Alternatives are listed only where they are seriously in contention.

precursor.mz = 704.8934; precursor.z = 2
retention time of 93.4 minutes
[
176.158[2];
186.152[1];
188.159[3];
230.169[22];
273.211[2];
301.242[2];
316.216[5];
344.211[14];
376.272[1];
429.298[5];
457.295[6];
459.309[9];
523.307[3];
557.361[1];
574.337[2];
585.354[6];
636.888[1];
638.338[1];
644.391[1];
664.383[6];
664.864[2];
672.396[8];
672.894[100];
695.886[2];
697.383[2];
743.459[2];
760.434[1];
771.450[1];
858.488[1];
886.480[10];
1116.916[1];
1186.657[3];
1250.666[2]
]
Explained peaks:
| m/z | ion |
|---|---|
| 230.169 | cleaved tag |
| 316.216 | a1 |
| 344.211 | b1 |
| 376.272 | y1 |
| 429.298 | a2 |
| 457.295 | b2 |
| 459.309 | y2-CH4SO |
| 523.307 | y2 |
| 557.361 | a3 |
| 574.337 | y3-CH4SO |
| 585.354 | b3 |
| 638.338 | y3 |
| 672.894 | prec-CH4SO^2+ |
| 695.886 | prec-H2O^2+ |
| 743.459 | a5 |
| 760.434 | y5-CH4SO |
| 771.450 | b5 |
| 858.488 | a6 |
| 886.480 | b6 |
Call: [+229.1629]-NLQSVDM[+15.9949]K[+229.1629]
Estimated probability: 0.99
PTMs: a TMT 6/10/11-plex tag on the N-terminus, oxidation on M7 and a TMT 6/10/11-plex tag on K8
Molecular formula: C54[13C]8H107N13[15N]2O19S
Monoisotopic mass: 1407.7797 Da
Mass error: -5.3 ppm
Matched intensity: 84%
Cleavages seen: 6 of 7
Stretches of unproven order: S4-V5

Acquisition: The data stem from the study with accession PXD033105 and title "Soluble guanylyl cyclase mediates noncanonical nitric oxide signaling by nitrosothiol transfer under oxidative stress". Species listed for the study: Mus musculus and Rattus norvegicus. The peptides come from proteins digested with trypsin. The mass spectrometer used for acquisition was Q Exactive HF.